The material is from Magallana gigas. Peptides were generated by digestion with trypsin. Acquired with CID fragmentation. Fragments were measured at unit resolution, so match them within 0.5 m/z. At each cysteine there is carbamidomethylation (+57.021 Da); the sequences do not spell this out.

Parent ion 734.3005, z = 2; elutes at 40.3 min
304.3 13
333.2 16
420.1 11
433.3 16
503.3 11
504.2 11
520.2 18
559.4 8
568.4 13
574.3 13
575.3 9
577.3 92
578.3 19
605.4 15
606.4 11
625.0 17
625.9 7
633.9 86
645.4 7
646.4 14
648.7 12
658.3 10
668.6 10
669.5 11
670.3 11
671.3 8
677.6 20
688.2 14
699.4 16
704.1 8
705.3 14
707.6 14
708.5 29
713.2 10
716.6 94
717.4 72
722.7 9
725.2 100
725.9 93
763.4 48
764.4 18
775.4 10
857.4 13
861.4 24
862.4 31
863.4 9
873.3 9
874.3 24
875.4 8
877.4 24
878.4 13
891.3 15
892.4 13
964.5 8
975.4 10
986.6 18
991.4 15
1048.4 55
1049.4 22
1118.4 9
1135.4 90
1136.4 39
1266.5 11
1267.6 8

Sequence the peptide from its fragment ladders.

The precursor appears at m/z 734.3005 with charge 2+; its neutral mass is 1466.586 Da.

The y ladder begins at 19.018 (water plus a proton) and is read from the C-terminus:
y2 304.3: +285.3 = a gap that may be E + R, or V + W (this step gives no order)
y3 433.3: +129.0 = E
y4 520.2: +86.9 = S
y5 577.3: +57.1 = G
y6 763.4: +186.1 = W
y7 877.4: +114.0 = N
y8 991.4: +114.0 = N
y9 1048.4: +57.0 = G
y10 1135.4: +87.0 = S
y11 1266.5: +131.1 = M
What is left from the last y ion to MH+: 201.1 = a gap that may be N + S (this step gives no order)

b series, reading in from the N-terminus, initial value a proton (1.007):
b(n) 333.2: +332.2 = a gap, left open
b(n) 420.1: +86.9 = S
b(n) 705.3: +285.2 = a gap that may be E + R, or V + W (this step gives no order)
b(n) 891.3: +186.0 = W

These singly charged ions give only part of the sequence: {201.1}MSGNNWGSE{285.3}.

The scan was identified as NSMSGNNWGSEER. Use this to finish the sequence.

- NS: calculated 201.075, observed 201.1
- ER: calculated 285.144, observed 285.3
Peptide mass: 1466.584 Da (calculated).

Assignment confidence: very strong, 99%
Labelled peaks: 304.3 is y2; 333.2 is b3; 420.1 is b4; 433.3 is y3; 503.3 is y4-NH3; 520.2 is y4; 568.4 is y10++; 574.3 is b6-NH3; 577.3 is y5; 578.3 is y5 M+1; 633.9 is y11++; 677.6 is y12++; 688.2 is b7-NH3; 705.3 is b7; 725.2 is precursor-H2O++; 763.4 is y6; 764.4 is y6 M+1; 873.3 is b8-H2O; 874.3 is b8-NH3; 875.4 is b8-NH3 M+1; 877.4 is y7; 878.4 is y7 M+1; 891.3 is b8; 991.4 is y8; 1048.4 is y9; 1049.4 is y9 M+1; 1118.4 is y10-NH3; 1135.4 is y10; 1136.4 is y10 M+1; 1266.5 is y11; 1267.6 is y11 M+1